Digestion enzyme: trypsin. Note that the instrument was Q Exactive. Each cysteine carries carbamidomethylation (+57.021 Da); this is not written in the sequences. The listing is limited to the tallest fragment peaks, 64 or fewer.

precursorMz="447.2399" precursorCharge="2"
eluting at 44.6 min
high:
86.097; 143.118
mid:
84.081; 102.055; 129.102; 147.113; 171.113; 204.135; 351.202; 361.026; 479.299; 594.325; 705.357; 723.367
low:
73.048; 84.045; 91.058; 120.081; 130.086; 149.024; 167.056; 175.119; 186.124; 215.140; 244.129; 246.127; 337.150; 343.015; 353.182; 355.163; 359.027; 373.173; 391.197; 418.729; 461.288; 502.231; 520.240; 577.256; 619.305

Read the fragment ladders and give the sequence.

For precursor m/z 447.2399 and charge 2+: neutral mass 892.465 Da.

From a start of water plus a proton (19.018), the y ions read from the C-terminal end:
y1 147.113: +128.095 = K
y2 204.135: +57.022 = G
y3 351.202: +147.067 = F
y4 479.299: +128.097 = K
y5 594.325: +115.026 = D
y6 723.367: +129.042 = E
Between the last y ion and the whole peptide (MH+): 170.11 = a gap, perhaps A + V, or G + L/I

Partial sequence: [170.11]EDKFGK.

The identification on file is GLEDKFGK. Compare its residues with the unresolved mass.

The gap of 170.11 is GL, calculated 170.106.
The peptide's calculated mass is 892.465 Da.

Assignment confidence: 99%
Peak identities: 84.045 (E-H2O immonium) | 84.081 (K-NH3 immonium) | 86.097 (L/I immonium) | 102.055 (E immonium) | 120.081 (F immonium) | 129.102 (y1-H2O) | 130.086 (y1-NH3) | 143.118 (a2) | 147.113 (y1) | 171.113 (b2) | 186.124 (y2-H2O) | 204.135 (y2) | 244.129 (int(DK)) | 351.202 (y3) | 353.182 (y6-H2O²⁺) | 355.163 (int(EDK-H2O)) | 373.173 (int(EDK)) | 391.197 (int(DKF)) | 418.729 (y7²⁺) | 461.288 (y4-H2O) | 479.299 (y4) | 520.240 (int(EDKF)) | 594.325 (y5) | 705.357 (y6-H2O) | 723.367 (y6)